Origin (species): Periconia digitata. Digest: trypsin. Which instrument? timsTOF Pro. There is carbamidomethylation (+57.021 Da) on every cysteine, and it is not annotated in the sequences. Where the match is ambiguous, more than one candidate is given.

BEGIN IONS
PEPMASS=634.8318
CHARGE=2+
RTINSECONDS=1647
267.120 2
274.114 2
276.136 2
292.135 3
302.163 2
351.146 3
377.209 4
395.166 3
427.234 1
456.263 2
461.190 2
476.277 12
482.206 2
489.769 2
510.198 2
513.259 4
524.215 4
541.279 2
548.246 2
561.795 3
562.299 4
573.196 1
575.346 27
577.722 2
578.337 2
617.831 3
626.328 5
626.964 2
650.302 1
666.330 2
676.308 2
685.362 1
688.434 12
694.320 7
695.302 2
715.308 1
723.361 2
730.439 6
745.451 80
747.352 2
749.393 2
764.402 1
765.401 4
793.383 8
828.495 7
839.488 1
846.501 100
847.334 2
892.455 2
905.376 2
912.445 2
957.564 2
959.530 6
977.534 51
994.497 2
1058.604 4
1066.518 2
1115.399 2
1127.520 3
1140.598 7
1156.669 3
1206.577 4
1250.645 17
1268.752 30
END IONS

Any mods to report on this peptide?
No, there is none to report.

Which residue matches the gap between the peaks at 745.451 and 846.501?
The gap is 101.050, which matches threonine (T), residue mass 101.048.

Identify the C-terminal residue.
Residue: arginine (R).

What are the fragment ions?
{"b3-H2O": 274.114, "y3": 377.209, "y4": 476.277, "b5": 524.215, "y10-H2O(2+)": 561.795, "y10-NH3(2+)": 562.299, "y5": 575.346, "parent-NH3(2+)": 626.328, "b7-H2O": 676.308, "y6": 688.434, "b7": 694.320, "y7": 745.451, "b8": 793.383, "y8-H2O": 828.495, "y8": 846.501, "b9": 892.455, "y9-H2O": 959.530, "y9": 977.534, "y10": 1140.598}

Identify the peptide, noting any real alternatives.
AGYMTGLVVTTR
Probability correct: 0.99
Close rivals: none

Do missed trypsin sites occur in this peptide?
No.

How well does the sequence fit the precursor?
The computed m/z is 634.8370; the error is therefore -8.2 ppm.

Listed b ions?
b5, b7, b8 and b9.